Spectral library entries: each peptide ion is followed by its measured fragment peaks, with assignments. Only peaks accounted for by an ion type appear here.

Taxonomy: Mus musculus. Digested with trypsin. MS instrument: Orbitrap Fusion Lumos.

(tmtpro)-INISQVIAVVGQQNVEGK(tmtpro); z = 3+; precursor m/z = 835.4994
(101.071, 32) [imm. Q]
(102.056, 10) [imm. E]
(305.216, 33) [tag ion]
(390.305, 16) [a1]
(418.302, 71) [b1]
(451.322, 78) [y1]
(508.345, 59) [y2]
(532.343, 69) [b2]
(637.388, 87) [y3]
(645.426, 55) [b3]
(714.447, 19) [b4-18]
(732.460, 28) [b4]
(736.456, 28) [y4]
(842.502, 15) [b5-18]
(850.503, 35) [y5]
(860.521, 100) [b5]
(959.590, 71) [b6]
(961.541, 11) [y6-17]
(978.563, 9) [y6]
(1072.673, 22) [b7]
(1143.715, 18) [b8]
(1163.634, 15) [y8]
ID confidence: 0.99

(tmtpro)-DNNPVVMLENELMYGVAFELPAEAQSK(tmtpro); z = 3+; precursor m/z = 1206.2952
(104.053, 5) [imm. M]
(120.081, 5) [imm. F]
(136.076, 4) [imm. Y]
(141.103, 4) [int PA-28]
(169.098, 7) [int PA]
(191.119, 4) [int AF-28]
(217.138, 5) [int ML-28]
(219.113, 6) [int AF]
(221.093, 3) [int YG]
(226.083, 6) [int EN-18]
(228.136, 3) [int GVA]
(243.135, 6) [int LE]
(244.094, 12) [int EN]
(245.133, 5) [int ML]
(267.117, 3) [int MY-28]
(277.119, 5) [int FE]
(295.111, 2) [int MY]
(298.141, 9) [int PAE]
(305.216, 4) [tag ion]
(320.161, 3) [int YGV]
(339.168, 3) [int LEN-18]
(348.157, 5) [int AFE]
(352.134, 3) [int MYG]
(355.127, 4) [int ENE-18]
(357.179, 12) [int LEN]
(369.178, 6) [int PAEA]
(373.137, 7) [int ENE]
(374.177, 6) [int MLE]
(420.244, 7) [b1]
(451.322, 17) [y1]
(473.245, 2) [int VMLE]
(486.223, 9) [int LENE]
(488.219, 5) [int MLEN]
(497.239, 4) [int PAEAQ]
(517.797, 6) [y7^2+]
(534.286, 5) [b2]
(620.336, 5) [a3]
(648.328, 50) [b3]
(666.414, 18) [y3]
(737.452, 24) [y4]
(745.384, 10) [b4]
(816.458, 12) [a5]
(827.428, 4) [b5-17]
(844.453, 62) [b5]
(866.494, 11) [y5]
(915.528, 7) [a6]
(926.499, 5) [b6-17]
(937.533, 6) [y6]
(943.521, 100) [b6]
(1016.573, 4) [y7-18]
(1034.585, 83) [y7]
(1057.531, 2) [b7-17]
(1074.563, 48) [b7]
(1147.672, 15) [y8]
(1187.647, 23) [b8]
(1276.710, 7) [y9]
(1316.691, 17) [b9]
(1423.786, 7) [y10]
(1430.738, 3) [b10]
(1494.815, 6) [y11]
(1559.783, 5) [b11]
(1672.859, 3) [b12]
ID confidence: 0.99

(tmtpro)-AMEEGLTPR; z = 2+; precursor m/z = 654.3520
(102.056, 38) [imm. E]
(112.088, 17) [imm. R-17]
(158.094, 24) [y1-17]
(175.120, 62) [y1]
(255.147, 100) [y2-17]
(272.174, 93) [y2]
(305.216, 20) [tag ion]
(376.254, 33) [b1]
(507.287, 19) [b2]
(543.326, 98) [y5]
(636.338, 44) [b3]
(672.365, 52) [y6]
(765.379, 14) [b4]
(822.399, 73) [b5]
(932.455, 20) [y8]
(935.479, 20) [b6]
(1036.538, 21) [b7]
ID confidence: 0.99

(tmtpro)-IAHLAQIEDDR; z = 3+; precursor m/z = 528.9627
(101.072, 3) [imm. Q]
(102.056, 2) [imm. E]
(110.072, 100) [imm. H]
(112.088, 3) [imm. R-17]
(157.135, 2) [int LA-28]
(158.093, 4) [y1-17]
(175.120, 24) [y1]
(181.109, 1) [int AH-28]
(185.131, 1) [int LA]
(200.104, 5) [int AQ]
(209.105, 3) [int AH]
(223.157, 2) [int HL-28]
(225.124, 1) [int IE-18]
(243.135, 1) [int IE]
(251.153, 2) [int HL]
(273.121, 3) [y2-17]
(290.147, 25) [y2]
(305.217, 10) [tag ion]
(313.191, 4) [int LAQ]
(313.703, 31) [b3^2+]
(322.190, 3) [int AHL]
(370.245, 6) [b4^2+]
(388.151, 2) [y3-17]
(390.310, 6) [a1]
(405.174, 4) [y3]
(405.763, 4) [b5^2+]
(418.301, 25) [b1]
(461.348, 2) [a2]
(469.797, 2) [b6^2+]
(489.338, 68) [b2]
(516.207, 1) [y4-18]
(534.220, 4) [y4]
(598.401, 6) [a3]
(626.398, 15) [b3]
(647.301, 8) [y5]
(757.347, 2) [y6-18]
(758.338, 7) [y6-17]
(775.362, 9) [y6]
(829.369, 1) [y7-17]
(846.399, 24) [y7]
(959.484, 9) [y8]
(1096.547, 2) [y9]
ID confidence: 0.99